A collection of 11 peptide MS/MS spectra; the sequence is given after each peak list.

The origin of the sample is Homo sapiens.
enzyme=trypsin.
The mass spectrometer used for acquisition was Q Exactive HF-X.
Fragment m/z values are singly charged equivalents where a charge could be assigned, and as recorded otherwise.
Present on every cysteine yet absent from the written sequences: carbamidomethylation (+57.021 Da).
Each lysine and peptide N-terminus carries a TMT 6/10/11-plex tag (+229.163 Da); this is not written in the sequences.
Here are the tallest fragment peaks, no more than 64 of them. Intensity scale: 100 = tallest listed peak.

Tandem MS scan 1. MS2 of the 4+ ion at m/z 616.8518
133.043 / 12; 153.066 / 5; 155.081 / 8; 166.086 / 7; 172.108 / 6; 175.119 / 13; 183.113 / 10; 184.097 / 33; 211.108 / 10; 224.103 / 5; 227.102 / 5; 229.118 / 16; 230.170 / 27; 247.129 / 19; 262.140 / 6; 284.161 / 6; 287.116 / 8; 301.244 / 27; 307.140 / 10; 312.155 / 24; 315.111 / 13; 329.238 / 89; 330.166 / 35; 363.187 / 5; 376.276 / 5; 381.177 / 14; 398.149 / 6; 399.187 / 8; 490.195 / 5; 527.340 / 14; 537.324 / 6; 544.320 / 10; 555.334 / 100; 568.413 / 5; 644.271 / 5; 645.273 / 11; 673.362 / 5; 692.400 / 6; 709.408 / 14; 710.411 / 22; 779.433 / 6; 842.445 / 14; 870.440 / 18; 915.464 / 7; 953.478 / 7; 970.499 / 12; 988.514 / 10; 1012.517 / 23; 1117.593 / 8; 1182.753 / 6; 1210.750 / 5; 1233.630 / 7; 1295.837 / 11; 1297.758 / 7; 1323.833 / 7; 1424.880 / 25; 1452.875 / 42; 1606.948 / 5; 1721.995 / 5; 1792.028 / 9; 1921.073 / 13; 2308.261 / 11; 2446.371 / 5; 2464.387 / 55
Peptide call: RPIPCKLEPGGGAEAQAVR
Assignment confidence: confident, 99%
Alternative assignments: none
Mods: only the fixed ones
Chemical formula: C101[13C]8H184N30[15N]2O30S
Bonds covered: 9 of 18
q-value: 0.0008
Protein's organism: Homo sapiens
Ion assignments: immonium C(cam) = 133.04 | y1 = 175.12 | whole tag = 230.17 | y5 = 544.32 | b11+++ = 555.33 | a3 = 568.41 | y6 = 673.36 | y10 = 915.46 | y11 = 1012.52 | a6 = 1182.75 | b6 = 1210.75 | a7 = 1295.84 | b7 = 1323.83 | a8 = 1424.88 | b8 = 1452.88 | b10 = 1606.95 | b13 = 1792.03 | b14 = 1921.07 | prec = 2464.39

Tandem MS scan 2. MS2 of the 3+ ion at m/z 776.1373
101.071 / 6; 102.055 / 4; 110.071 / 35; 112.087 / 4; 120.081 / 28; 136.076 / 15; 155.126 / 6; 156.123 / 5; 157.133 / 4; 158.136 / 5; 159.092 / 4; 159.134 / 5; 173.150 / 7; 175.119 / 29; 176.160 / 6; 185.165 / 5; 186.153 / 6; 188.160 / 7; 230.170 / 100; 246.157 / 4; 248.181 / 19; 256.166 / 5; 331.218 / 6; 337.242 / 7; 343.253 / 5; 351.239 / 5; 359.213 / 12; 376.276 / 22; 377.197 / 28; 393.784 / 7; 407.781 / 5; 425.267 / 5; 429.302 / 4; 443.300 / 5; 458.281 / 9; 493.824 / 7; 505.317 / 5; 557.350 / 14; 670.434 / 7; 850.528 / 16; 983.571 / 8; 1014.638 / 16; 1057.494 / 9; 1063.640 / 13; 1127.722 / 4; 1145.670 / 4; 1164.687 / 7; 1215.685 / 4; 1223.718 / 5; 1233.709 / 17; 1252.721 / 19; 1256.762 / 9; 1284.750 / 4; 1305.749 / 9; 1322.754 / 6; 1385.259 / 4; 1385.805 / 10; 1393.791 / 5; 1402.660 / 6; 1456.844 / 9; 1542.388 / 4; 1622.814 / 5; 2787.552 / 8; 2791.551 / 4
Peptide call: EVVIFGAASELFTKK
Assignment confidence: probable, 90%
Alternative assignments: none
Mods: only the fixed ones
Chemical formula: C101[13C]12H183N20[15N]3O28
Bonds covered: 5 of 14
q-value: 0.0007
Protein's organism: Homo sapiens
Ion assignments: immonium E = 102.06 | immonium F = 120.08 | whole tag = 230.17 | a1 = 331.22 | b1 = 359.21 | y1 = 376.28 | b2 = 458.28 | b3 = 557.35 | b4 = 670.43

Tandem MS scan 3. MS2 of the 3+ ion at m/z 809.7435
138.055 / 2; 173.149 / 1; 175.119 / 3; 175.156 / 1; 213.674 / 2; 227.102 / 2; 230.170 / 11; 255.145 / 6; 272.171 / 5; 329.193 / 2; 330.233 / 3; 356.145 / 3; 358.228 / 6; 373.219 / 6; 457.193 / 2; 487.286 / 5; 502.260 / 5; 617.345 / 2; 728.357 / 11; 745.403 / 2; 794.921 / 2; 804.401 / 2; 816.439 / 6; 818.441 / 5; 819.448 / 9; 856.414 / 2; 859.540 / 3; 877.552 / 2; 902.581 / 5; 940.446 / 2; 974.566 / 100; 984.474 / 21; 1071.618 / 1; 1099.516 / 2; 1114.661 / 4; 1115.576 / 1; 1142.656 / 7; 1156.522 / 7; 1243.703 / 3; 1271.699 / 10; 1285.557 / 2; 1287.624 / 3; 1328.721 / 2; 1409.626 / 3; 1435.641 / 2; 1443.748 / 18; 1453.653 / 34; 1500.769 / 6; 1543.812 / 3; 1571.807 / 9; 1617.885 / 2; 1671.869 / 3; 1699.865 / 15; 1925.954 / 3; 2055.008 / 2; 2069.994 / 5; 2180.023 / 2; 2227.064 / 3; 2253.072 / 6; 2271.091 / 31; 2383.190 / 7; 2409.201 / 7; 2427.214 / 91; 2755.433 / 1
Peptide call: QGSKDPAEGDGAQPEETPR
Assignment confidence: confident, 99%
Alternative assignments: none
Mods: only the fixed ones
Chemical formula: C95[13C]8H165N27[15N]2O38
Bonds covered: 15 of 18
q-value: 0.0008
Protein's organism: Homo sapiens
Ion assignments: y1 = 175.12 | internal PE = 227.10 | whole tag = 230.17 | y2-NH3 = 255.15 | y2 = 272.17 | a1 = 330.23 | internal PEE = 356.15 | b1 = 358.23 | y3 = 373.22 | internal PEET = 457.19 | y4 = 502.26 | internal GSKD = 617.35 | y6 = 728.36 | y7 = 856.41 | b4 = 859.54 | b5 = 974.57 | y9 = 984.47 | b6 = 1071.62 | a7 = 1114.66 | b7 = 1142.66 | y11 = 1156.52 | a8 = 1243.70 | b8 = 1271.70 | y12 = 1285.56 | b9 = 1328.72 | y14-H2O = 1435.64 | b10 = 1443.75 | y14 = 1453.65 | b11 = 1500.77 | a12 = 1543.81 | b12 = 1571.81 | a13 = 1671.87 | b13 = 1699.87 | b15 = 1925.95 | b16 = 2055.01 | y18 = 2069.99 | prec = 2427.21

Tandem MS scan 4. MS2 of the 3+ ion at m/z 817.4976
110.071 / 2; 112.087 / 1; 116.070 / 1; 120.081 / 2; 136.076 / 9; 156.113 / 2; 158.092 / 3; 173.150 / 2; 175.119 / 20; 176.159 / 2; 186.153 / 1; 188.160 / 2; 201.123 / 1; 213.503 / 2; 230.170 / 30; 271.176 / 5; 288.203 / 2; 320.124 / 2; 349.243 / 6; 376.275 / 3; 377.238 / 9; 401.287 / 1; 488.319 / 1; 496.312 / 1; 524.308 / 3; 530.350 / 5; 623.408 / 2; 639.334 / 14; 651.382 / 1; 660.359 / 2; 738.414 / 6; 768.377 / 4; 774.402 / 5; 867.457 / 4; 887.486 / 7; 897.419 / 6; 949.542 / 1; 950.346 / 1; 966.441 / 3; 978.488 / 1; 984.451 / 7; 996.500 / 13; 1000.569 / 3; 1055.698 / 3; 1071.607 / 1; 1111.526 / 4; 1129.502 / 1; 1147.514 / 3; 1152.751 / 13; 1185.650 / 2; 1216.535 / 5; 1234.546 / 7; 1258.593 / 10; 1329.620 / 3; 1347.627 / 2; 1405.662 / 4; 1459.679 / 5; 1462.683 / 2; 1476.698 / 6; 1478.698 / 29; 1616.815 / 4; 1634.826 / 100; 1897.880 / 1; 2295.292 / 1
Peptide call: MALDNLLANLPPAKPGK
Assignment confidence: probable, 90%
Alternative assignments: none
Mods: only the fixed ones
Chemical formula: C103[13C]12H195N24[15N]3O28S
Bonds covered: 10 of 16
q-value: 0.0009
Protein's organism: Homo sapiens
Ion assignments: whole tag = 230.17 | y1 = 376.28 | y3 = 530.35 | b4 = 660.36 | b5 = 774.40 | b6 = 887.49 | b7 = 1000.57 | y6 = 1055.70 | b8 = 1071.61 | y7 = 1152.75 | b9 = 1185.65

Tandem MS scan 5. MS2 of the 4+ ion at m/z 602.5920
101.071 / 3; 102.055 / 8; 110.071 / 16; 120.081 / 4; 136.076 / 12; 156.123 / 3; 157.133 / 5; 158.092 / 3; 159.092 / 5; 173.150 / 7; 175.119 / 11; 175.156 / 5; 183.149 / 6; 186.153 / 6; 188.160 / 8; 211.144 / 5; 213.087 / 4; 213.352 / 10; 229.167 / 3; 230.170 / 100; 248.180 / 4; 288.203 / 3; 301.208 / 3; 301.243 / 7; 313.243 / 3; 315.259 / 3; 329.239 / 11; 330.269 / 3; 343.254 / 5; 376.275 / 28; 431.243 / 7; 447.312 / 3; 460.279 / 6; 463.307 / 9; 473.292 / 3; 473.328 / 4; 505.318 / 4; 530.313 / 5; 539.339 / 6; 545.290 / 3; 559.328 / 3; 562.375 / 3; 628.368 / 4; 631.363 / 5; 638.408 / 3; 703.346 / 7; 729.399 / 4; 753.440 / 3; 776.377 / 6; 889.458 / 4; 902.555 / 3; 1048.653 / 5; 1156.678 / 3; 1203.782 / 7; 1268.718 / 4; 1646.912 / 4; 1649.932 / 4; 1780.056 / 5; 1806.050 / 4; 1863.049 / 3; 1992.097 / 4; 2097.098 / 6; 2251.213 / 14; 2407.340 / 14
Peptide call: WESGSLLEREEKEK
Assignment confidence: probable, 90%
Alternative assignments: none
Mods: only the fixed ones
Chemical formula: C98[13C]12H178N23[15N]3O33
Bonds covered: 6 of 13
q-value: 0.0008
Protein's organism: Homo sapiens
Ion assignments: immonium E = 102.06 | immonium W = 159.09 | whole tag = 230.17 | y1 = 376.28 | y2 = 505.32 | b2 = 545.29 | b5 = 776.38 | b6 = 889.46 | y12 = 1863.05 | y13 = 1992.10 | prec = 2407.34

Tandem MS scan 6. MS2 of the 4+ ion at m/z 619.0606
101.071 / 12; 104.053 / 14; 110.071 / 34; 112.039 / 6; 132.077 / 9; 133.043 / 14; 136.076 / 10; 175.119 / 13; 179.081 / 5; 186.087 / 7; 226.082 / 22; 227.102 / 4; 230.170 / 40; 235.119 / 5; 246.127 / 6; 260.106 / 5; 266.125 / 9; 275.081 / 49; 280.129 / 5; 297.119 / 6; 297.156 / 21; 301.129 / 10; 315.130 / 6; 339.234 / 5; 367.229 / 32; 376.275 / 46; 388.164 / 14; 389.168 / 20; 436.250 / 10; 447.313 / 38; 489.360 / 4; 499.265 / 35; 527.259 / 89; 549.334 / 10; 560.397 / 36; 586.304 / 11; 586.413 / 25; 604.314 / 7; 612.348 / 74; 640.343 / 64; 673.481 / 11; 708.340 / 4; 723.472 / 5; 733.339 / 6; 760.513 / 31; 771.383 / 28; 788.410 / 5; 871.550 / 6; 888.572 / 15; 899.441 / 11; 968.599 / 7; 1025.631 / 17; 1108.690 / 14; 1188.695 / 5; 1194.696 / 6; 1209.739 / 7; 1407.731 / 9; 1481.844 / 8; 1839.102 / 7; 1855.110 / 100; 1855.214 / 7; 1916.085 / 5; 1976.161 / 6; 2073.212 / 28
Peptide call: DSATM[+15.9949]SLDPEEEAEHPIK
Assignment confidence: probable, 90%
Alternative assignments: none
Mods: oxidation on M5
Chemical formula: C99[13C]8H171N23[15N]2O39S
Bonds covered: 6 of 17
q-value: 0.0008
Protein's organism: Homo sapiens
Ion assignments: immonium M = 104.05 | immonium H = 110.07 | whole tag = 230.17 | y1 = 376.28 | y2 = 489.36 | b4-H2O = 586.30 | y3 = 586.41 | b4 = 604.31 | y4 = 723.47 | b5-H2O = 733.34 | y10 = 1407.73

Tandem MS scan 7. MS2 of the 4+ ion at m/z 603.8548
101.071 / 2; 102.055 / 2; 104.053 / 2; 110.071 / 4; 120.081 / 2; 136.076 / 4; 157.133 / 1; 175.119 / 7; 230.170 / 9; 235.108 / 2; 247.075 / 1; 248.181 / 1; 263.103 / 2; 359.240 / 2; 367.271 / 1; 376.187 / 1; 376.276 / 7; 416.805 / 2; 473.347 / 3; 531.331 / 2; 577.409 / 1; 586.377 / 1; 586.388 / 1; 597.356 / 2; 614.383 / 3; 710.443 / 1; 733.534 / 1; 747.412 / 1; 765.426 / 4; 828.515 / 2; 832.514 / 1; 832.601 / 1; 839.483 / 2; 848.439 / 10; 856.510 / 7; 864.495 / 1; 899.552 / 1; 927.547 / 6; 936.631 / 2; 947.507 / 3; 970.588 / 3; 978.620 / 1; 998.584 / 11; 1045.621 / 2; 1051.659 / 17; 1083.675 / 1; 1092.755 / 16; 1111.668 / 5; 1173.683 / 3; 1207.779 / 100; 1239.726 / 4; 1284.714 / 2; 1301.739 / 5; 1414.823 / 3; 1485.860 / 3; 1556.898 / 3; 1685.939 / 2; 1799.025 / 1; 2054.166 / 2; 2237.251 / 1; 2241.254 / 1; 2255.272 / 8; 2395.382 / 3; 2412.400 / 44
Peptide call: RVELEAALQQAKEELAR
Assignment confidence: confident, 99%
Alternative assignments: none
Mods: only the fixed ones
Chemical formula: C99[13C]8H184N28[15N]2O32
Bonds covered: 10 of 16
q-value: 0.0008
Protein's organism: Homo sapiens
Ion assignments: immonium Q = 101.07 | immonium E = 102.06 | y1 = 175.12 | whole tag = 230.17 | y3 = 359.24 | a3 = 586.39 | b3-NH3 = 597.36 | b3 = 614.38 | b4-NH3 = 710.44 | a5 = 828.52 | b5-NH3 = 839.48 | b5 = 856.51 | a6 = 899.55 | b6 = 927.55 | a7 = 970.59 | b7 = 998.58 | y7 = 1045.62 | a8 = 1083.68 | b8 = 1111.67 | y8 = 1173.68 | b9 = 1239.73 | y9-NH3 = 1284.71 | y9 = 1301.74 | y10 = 1414.82 | y11 = 1485.86 | y12 = 1556.90 | y13 = 1685.94 | y14 = 1799.03 | b14 = 2054.17 | prec = 2412.40

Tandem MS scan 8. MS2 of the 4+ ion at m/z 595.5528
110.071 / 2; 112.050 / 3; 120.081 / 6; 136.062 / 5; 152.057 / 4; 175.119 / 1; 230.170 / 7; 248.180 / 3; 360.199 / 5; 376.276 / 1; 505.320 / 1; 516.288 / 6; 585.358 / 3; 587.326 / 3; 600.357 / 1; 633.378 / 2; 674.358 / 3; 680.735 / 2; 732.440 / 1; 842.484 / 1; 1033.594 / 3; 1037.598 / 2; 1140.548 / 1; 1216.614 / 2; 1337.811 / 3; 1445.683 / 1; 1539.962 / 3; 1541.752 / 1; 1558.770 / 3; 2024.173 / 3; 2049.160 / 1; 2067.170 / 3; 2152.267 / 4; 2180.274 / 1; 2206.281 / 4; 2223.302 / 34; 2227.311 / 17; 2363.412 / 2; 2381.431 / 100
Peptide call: LTGFHETSNINDFSAGVANR
Assignment confidence: probable, 90%
Alternative assignments: none
Mods: only the fixed ones
Chemical formula: C100[13C]4H160N29[15N]O34
Bonds covered: 7 of 19
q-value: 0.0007
Protein's organism: Homo sapiens
Ion assignments: immonium H = 110.07 | immonium F = 120.08 | y1 = 175.12 | whole tag = 230.17 | y3 = 360.20 | y5 = 516.29 | y6 = 587.33 | y7 = 674.36 | b9 = 1216.61 | b12-NH3 = 1541.75 | b12 = 1558.77

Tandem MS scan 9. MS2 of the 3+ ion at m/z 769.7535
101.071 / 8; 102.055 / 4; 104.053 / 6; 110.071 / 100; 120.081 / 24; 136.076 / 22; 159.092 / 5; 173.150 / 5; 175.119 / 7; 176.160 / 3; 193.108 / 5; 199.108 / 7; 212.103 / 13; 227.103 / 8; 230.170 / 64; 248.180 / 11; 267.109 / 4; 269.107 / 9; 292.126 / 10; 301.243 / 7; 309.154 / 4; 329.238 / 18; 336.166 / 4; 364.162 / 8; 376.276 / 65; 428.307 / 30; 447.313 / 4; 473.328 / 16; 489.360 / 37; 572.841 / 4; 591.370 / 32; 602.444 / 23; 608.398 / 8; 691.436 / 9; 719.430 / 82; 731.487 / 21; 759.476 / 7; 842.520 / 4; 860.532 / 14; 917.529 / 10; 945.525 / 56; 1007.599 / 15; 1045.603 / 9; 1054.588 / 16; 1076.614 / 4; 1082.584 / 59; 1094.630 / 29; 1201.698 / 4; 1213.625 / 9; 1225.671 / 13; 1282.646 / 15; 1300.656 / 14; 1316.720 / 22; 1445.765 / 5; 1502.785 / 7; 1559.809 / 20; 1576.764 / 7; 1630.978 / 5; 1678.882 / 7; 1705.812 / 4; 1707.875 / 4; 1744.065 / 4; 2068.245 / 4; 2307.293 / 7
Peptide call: VVYQPEHMSFEELLK
Assignment confidence: confident, 99%
Alternative assignments: none
Mods: only the fixed ones
Chemical formula: C101[13C]8H169N21[15N]2O29S
Bonds covered: 13 of 14
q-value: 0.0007
Protein's organism: Homo sapiens
Ion assignments: immonium Q = 101.07 | immonium E = 102.06 | immonium M = 104.05 | immonium H = 110.07 | immonium F = 120.08 | immonium Y = 136.08 | internal PE-CO = 199.11 | internal PE = 227.10 | whole tag = 230.17 | internal EH = 267.11 | internal HM = 269.11 | a1 = 301.24 | b1 = 329.24 | internal PEH = 364.16 | y1 = 376.28 | b2 = 428.31 | y2 = 489.36 | b3 = 591.37 | y3 = 602.44 | a4 = 691.44 | b4 = 719.43 | y4 = 731.49 | y5-H2O = 842.52 | y5 = 860.53 | a6 = 917.53 | b6 = 945.53 | y6 = 1007.60 | a7 = 1054.59 | y7-H2O = 1076.61 | b7 = 1082.58 | y7 = 1094.63 | b8 = 1213.63 | y8 = 1225.67 | b9-H2O = 1282.65 | b9 = 1300.66 | b11 = 1576.76 | b12 = 1705.81

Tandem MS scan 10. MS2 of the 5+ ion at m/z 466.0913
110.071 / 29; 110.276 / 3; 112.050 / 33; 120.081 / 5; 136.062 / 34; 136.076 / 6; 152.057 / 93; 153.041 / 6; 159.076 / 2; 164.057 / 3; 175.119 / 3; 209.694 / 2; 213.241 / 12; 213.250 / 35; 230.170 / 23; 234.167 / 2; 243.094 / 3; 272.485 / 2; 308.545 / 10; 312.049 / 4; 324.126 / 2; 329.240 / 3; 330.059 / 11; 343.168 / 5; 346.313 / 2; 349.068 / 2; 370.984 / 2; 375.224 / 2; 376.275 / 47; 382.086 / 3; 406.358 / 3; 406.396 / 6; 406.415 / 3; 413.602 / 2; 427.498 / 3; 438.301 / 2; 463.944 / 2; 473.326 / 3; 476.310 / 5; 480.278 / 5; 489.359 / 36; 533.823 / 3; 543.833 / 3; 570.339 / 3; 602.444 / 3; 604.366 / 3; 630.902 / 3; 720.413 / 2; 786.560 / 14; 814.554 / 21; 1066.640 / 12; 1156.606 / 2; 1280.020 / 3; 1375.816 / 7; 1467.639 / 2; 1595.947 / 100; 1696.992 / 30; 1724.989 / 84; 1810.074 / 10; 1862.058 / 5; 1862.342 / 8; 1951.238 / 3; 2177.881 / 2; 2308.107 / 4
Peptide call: VQKHDGKDEIIK
Assignment confidence: confident, 99%
Alternative assignments: none
Mods: only the fixed ones
Chemical formula: C93[13C]16H184N22[15N]4O28
Bonds covered: 9 of 11
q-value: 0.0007
Protein's organism: Homo sapiens
Ion assignments: immonium H = 110.07 | whole tag = 230.17 | b1 = 329.24 | b6+++ = 375.22 | y1 = 376.28 | b4++ = 476.31 | y2 = 489.36 | b5++ = 533.82 | y3 = 602.44 | y7++ = 630.90 | a3 = 786.56 | b3 = 814.55 | b5 = 1066.64 | y8 = 1375.82 | b8 = 1595.95 | a9 = 1696.99 | b9 = 1724.99

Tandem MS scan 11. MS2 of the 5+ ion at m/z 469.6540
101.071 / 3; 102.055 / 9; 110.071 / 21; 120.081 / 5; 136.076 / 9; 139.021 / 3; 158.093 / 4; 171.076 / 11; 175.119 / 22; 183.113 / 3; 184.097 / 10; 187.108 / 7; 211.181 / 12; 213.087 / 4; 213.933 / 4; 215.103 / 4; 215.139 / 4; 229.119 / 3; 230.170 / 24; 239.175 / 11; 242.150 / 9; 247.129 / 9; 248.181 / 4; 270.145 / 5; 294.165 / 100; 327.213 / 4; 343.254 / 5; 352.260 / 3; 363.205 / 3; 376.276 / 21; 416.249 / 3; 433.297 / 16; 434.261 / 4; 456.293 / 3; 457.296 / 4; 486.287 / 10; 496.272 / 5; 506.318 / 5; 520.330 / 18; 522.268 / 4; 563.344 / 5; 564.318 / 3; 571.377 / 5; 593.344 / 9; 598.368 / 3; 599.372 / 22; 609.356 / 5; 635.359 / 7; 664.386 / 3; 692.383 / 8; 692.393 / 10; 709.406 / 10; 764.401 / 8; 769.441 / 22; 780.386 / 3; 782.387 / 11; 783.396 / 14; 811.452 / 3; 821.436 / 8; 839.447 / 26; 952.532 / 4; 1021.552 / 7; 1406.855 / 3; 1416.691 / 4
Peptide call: HELTEISNVDVETQSGK
Assignment confidence: probable, 90%
Alternative assignments: none
Mods: only the fixed ones
Chemical formula: C94[13C]8H168N24[15N]2O36
Bonds covered: 7 of 16
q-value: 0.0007
Protein's organism: Homo sapiens
Ion assignments: immonium Q = 101.07 | immonium E = 102.06 | immonium H = 110.07 | whole tag = 230.17 | y1 = 376.28 | y2 = 433.30 | b2 = 496.27 | y3 = 520.33 | b3 = 609.36 | b4-H2O = 692.39 | a5 = 811.45 | b5-H2O = 821.44 | b5 = 839.45 | b6 = 952.53 | b7-H2O = 1021.55